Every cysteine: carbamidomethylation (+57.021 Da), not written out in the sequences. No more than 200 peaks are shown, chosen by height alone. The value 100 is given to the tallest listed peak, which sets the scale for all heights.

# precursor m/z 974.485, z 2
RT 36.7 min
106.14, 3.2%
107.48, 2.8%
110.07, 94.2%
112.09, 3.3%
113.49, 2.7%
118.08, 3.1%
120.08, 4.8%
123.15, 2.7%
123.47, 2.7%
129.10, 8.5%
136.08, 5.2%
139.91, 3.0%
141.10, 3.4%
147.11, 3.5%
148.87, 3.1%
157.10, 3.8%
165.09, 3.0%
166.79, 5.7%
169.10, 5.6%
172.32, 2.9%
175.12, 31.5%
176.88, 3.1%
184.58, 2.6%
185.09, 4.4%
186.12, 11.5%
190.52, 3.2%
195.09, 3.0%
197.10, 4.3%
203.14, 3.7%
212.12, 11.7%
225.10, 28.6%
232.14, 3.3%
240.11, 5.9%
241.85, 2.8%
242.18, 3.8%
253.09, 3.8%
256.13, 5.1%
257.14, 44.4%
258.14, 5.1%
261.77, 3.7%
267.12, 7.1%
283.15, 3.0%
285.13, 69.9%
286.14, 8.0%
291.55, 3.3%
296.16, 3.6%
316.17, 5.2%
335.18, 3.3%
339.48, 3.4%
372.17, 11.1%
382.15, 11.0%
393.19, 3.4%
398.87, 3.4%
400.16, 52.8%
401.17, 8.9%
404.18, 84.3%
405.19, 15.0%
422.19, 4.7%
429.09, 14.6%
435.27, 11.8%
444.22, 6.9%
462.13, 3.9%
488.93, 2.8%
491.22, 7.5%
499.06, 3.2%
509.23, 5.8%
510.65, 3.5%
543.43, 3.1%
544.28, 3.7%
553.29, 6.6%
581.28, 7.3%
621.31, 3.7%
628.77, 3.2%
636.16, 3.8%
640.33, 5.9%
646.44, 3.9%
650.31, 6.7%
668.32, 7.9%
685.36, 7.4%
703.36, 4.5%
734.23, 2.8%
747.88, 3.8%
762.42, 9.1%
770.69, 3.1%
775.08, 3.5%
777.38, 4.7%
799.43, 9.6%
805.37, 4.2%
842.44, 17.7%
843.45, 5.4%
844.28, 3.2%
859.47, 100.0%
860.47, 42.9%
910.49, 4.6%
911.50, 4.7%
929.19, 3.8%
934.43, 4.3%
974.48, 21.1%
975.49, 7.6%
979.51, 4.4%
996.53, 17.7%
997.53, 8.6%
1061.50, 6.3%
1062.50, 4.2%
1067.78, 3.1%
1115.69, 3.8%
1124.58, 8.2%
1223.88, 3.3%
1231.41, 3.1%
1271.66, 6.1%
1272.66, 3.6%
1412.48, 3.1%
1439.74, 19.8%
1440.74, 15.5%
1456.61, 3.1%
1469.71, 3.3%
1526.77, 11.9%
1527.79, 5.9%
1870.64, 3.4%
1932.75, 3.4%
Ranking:
- HFHSPAFQHPPTEFIR [very strong, 99%]
Modifications: none; Elemental formula: C92H126N26O22; Monoisotopic mass: 1946.9540 Da; Explained intensity: 67%; Bonds covered: 10 of 15; Stretches of unproven order: H1-F2, P5-A6, P11-E13, F14-I15
Labelled peaks:
| m/z | ion |
|---|---|
| 175.12 | y1 |
| 435.27 | y3 |
| 762.42 | y6 |
| 859.47 | y7 |
| 996.53 | y8 |
| 1124.58 | y9 |
| 1271.66 | y10 |
| 1439.74 | y12 |
| 1526.77 | y13 |
| 285.13 | b2 |
| 422.19 | b3 |
| 509.23 | b4 |
| 842.44 | y7-17 |
| 267.12 | b2-18 |
| 404.18 | b3-18 |
| 491.22 | b4-18 |
| 934.43 | b8-18 |
| 257.14 | a2 |
| 974.48 | prec^2+ |
| 141.10 | int(PA-28) |
| 157.10 | int(SP-28) |
| 169.10 | int(PA) |
| 185.09 | int(SP) |
| 197.10 | int(HS-28) |
| 225.10 | int(HS) |
| 256.13 | int(SPA) |
| 296.16 | int(PPT) |
| 316.17 | int(PAF) |
| 372.17 | int(FHS) |
| 393.19 | int(HSPA) |
| 444.22 | int(PAFQ) |
| 581.28 | int(PAFQH) |
| 685.36 | int(PPTEFI) |
| 110.07 | Imm-H |
| 112.09 | Imm-R-17 |
| 120.08 | Imm-F |
| 258.14 | a2 iso1 |
| 286.14 | b2 iso1 |
| 405.19 | b3-18 iso1 |
| 843.45 | y7-17 iso1 |
| 860.47 | y7 iso1 |
| 997.53 | y8 iso1 |
| 1272.66 | y10 iso1 |
| 1440.74 | y12 iso1 |

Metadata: Species of origin: Homo sapiens. Sample details: clinical group: histologically normal; time: adult; material: monocytes; extract: SDS-PAGE gel protein fractionation; method: gel fractionation, LTQ Orbitrap Velos; fraction: 24. MS/MS fragmentation: HCD.